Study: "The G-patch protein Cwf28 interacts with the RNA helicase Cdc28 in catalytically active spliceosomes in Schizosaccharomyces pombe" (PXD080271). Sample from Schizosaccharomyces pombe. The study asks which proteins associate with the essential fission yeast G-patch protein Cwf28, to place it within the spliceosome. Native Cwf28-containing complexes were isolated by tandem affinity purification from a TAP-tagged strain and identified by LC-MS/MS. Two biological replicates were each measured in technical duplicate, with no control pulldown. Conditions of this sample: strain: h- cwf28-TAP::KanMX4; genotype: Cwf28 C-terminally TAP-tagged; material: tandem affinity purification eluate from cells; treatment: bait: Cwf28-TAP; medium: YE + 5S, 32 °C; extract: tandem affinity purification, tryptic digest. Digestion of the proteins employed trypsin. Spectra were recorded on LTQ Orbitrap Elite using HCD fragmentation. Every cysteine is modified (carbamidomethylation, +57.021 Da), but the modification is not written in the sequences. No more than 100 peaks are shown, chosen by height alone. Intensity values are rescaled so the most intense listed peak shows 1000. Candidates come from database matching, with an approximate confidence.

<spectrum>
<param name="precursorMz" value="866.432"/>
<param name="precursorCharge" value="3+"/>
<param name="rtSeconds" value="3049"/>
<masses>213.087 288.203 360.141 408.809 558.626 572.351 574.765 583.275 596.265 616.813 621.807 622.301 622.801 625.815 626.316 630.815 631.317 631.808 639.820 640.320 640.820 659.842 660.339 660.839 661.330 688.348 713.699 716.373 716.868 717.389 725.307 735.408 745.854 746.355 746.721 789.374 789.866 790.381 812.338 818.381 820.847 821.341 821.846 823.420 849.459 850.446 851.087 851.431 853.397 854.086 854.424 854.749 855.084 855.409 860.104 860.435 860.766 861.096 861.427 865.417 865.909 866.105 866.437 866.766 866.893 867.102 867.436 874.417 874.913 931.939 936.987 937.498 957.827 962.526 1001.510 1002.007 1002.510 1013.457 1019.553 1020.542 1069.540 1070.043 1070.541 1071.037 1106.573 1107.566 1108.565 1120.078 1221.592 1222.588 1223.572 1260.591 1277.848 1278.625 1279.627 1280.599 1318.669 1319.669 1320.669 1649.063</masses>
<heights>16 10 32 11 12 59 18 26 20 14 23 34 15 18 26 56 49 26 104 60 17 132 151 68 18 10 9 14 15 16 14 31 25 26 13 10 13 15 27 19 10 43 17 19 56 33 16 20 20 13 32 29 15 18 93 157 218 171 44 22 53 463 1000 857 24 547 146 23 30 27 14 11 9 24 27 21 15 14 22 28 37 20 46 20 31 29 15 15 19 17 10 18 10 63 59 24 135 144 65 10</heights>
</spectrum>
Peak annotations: none made
Ranked matches: unidentified
Measured neutral mass: 2596.274 Da